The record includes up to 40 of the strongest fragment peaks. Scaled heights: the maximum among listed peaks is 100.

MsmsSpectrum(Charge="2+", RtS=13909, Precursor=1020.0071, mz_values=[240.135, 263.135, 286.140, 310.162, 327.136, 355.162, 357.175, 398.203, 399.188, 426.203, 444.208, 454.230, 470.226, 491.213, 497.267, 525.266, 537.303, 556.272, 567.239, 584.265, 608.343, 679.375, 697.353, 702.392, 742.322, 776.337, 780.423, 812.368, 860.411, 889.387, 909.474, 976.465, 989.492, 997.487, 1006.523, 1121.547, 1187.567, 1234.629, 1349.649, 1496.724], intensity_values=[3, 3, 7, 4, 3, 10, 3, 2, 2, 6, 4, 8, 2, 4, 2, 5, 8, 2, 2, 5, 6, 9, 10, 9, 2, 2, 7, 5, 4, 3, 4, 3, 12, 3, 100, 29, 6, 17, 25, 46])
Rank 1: ADVASVFDLDPETAANLYK (firm)
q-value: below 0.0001
Taxon: Toxoplasma gondii
Precursor neutral mass: 2038.000 Da
Order taken from the database: A1-V3, N16-K19
Identified fragments: {"286.140": "b3+", "357.175": "b4+", "399.188": "internal PETA", "426.203": "b5-H2O+", "444.208": "b5+", "470.226": "internal PETAA", "491.213": "internal FDLD", "525.266": "b6-H2O+", "537.303": "y4+", "584.265": "internal PETAAN", "608.343": "y5+", "679.375": "y6+", "780.423": "y7+", "909.474": "y8+", "989.492": "y9-NH3+", "1006.523": "y9+", "1121.547": "y10+", "1234.629": "y11+", "1349.649": "y12+", "1496.724": "y13+"}

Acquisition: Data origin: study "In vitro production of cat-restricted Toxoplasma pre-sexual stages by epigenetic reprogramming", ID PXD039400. Species in the dataset: Homo sapiens and Toxoplasma gondii RH. Experimental condition: strain: RH AP2XII-1 mAID / AP2XI-2 mAID; material: infected human foreskin fibroblast cells; genotype: AP2XII-1 and AP2XI-2 conditional double knockdown (auxin-inducible degron); treatment: indole-3-acetic acid (AP2 depletion); time: 48 h; medium: DMEM with 10% fetal bovine serum. Digestion enzyme: trypsin. Acquisition was done on Q Exactive HF.